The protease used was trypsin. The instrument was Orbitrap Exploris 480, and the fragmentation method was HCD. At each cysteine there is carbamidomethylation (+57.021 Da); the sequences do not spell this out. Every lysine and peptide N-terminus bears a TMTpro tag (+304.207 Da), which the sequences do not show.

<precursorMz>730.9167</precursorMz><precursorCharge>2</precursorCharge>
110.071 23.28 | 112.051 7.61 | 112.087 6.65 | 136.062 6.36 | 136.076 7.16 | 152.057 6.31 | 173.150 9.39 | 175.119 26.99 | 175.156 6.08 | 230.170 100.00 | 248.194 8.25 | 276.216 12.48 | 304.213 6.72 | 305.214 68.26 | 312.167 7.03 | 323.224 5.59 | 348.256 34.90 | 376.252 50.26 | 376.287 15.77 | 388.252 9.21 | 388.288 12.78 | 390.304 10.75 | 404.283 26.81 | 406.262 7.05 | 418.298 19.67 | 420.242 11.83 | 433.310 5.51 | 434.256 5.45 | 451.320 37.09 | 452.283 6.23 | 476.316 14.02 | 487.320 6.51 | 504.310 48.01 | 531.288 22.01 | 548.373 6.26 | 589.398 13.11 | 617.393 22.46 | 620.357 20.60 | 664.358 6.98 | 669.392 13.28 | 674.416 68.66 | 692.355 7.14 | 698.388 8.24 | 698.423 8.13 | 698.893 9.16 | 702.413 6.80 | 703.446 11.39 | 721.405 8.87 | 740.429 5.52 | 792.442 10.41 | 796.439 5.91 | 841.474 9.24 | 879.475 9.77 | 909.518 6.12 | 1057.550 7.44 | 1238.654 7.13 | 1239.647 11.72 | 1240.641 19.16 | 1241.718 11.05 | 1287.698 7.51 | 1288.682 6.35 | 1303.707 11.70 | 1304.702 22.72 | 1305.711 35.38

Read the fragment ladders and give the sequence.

With a charge of 2+, the precursor at m/z 730.9167 amounts to 1459.819 Da as a neutral molecule.

y series, read from the C-terminus, starting from water plus a proton (19.018):
y1 451.320: +432.302 = K(+304.21)
y3 669.392: +218.072 = a gap that may be A + M(+15.99), or M + S (this step gives no order)
y4 740.429: +71.037 = A
y5 841.474: +101.045 = T
y7 1057.550: +216.076 = a gap that may be D + T, or E + S (this step gives no order)
Difference between MH+ and the last y ion: 403.28 = V with the terminal +304.21

b ions: N-terminus first, starting mass one proton (1.007):
b1 404.283: +403.276 = V with the terminal +304.21
b3 620.357: +216.074 = a gap that may be D + T, or E + S (this step gives no order)
b4 721.405: +101.048 = T
b5 792.442: +71.037 = A
b6 879.475: +87.033 = S
From the last b ion to the whole peptide (MH+, less water): 563.34 = a gap that may be K(+304.21) + M (this step gives no order)

Joining the ladders at b 879.475 and y 451.320: 131.04 = M

Result: V[216.074]TASMK, incomplete where a mass is shown.

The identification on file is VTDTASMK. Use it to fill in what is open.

TD weighs 216.075, for the gap of 216.074.
Its calculated mass is 1459.820 Da, and the precursor gives 1459.819.

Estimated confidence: 99%
Peak labels: 451.32 is y1, 669.39 is y3, 740.43 is y4, 841.47 is y5, 1057.55 is y7, 404.28 is b1, 620.36 is b3, 721.41 is b4, 792.44 is b5, 879.48 is b6, 433.31 is y1-H2O, 487.32 is b2-H2O, 376.29 is a1, 305.21 is tag ion